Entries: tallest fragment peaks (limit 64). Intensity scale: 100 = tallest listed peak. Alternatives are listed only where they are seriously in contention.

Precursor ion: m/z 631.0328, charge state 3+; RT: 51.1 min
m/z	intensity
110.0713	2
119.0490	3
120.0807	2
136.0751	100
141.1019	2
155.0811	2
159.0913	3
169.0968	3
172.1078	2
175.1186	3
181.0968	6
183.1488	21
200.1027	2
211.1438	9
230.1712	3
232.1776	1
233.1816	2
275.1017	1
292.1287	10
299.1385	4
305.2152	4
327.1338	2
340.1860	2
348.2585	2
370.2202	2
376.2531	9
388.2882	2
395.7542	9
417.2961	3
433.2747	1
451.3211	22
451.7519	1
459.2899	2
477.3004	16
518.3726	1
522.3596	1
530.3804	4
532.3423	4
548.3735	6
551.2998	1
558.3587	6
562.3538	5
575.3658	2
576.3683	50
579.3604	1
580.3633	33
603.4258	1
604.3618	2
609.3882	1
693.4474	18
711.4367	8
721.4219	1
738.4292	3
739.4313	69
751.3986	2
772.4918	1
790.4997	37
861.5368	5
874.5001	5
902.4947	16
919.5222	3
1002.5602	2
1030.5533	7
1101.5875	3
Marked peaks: 451.3211: y1 | 580.3633: y2 | 693.4474: y3 | 790.4997: y4 | 395.7542: y4 2+ | 861.5368: y5 | 376.2531: b1 | 477.3004: b2 | 576.3683: b3 | 739.4313: b4 | 902.4947: b5 | 1030.5533: b6 | 1101.5875: b7 | 562.3538: y2-H2O | 772.4918: y4-H2O | 459.2899: b2-H2O | 558.3587: b3-H2O | 721.4219: b4-H2O | 348.2585: a1 | 548.3735: a3 | 711.4367: a4 | 874.5001: a5 | 1002.5602: a6 | 141.1019: internal AP-CO | 169.0968: internal AP | 172.1078: internal QA-CO | 183.1488: internal PL-CO | 200.1027: internal QA | 211.1438: internal PL | 292.1287: internal YQ | 299.1385: internal YY-CO | 327.1338: internal YY | 340.1860: internal PLE | 136.0751: Y immonium | 305.2152: cleaved tag
Proposed peptide: (tmtpro)-ATVYYQAPLEK(tmtpro) 0.99
Modifications: a TMTpro tag on the N-terminus and a TMTpro tag on K11
Molecular formula: C76[13C]14H141N15[15N]4O24
Source protein: ATPase family AAA domain-containing protein 2 (ATAD2, Q6PL18)

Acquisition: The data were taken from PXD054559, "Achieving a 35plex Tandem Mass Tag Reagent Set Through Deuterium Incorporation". The material is from Homo sapiens. Sample details: material: cells. Digestion of the proteins employed trypsin. Tandem mass spectra were obtained by HCD.